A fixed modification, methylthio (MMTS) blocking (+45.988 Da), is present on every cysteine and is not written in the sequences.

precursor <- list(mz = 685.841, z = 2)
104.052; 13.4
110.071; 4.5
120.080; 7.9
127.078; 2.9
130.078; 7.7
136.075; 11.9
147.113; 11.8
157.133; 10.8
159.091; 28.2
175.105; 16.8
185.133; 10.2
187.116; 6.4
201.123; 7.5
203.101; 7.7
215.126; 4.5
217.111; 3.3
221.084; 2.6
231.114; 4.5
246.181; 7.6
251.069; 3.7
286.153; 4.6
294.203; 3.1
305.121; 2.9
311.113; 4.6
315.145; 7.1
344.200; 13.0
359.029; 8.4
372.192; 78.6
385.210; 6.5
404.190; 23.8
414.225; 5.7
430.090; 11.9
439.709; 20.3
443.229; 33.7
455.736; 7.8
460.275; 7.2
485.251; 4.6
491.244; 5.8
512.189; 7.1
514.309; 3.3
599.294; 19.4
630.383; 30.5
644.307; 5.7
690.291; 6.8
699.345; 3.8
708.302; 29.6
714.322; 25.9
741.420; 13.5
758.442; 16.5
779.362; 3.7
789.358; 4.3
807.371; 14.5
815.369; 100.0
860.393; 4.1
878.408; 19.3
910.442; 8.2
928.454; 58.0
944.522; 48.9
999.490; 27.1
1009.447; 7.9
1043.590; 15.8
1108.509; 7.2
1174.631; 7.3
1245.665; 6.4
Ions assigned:
mz,ion
120.080,imm(F)
136.075,imm(Y)
231.114,a2
344.200,a3
372.192,b3
443.229,b4
485.251,y3
491.244,y8-H2O²⁺
599.294,y4
714.322,y5
815.369,y6
910.442,y7-H2O
928.454,y7
999.490,y8
Proposed sequence: (-17.03)-QFLALTDNFYR, very strong
Calculated mass: 1369.6667 Da | Cleavages seen: 6 of 10 | From protein: Endoribonuclease (HPBE_LOCUS12292, A0A183FVF8) | Protein positions: 85-95 | Species: Heligmosomoides polygyrus | Precursor neutral mass: 1369.667 Da

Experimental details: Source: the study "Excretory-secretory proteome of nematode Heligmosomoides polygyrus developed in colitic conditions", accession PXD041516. The specimen is from Heligmosomoides polygyrus bakeri. The sample was digested using trypsin. MS/MS acquired on LTQ Orbitrap Elite.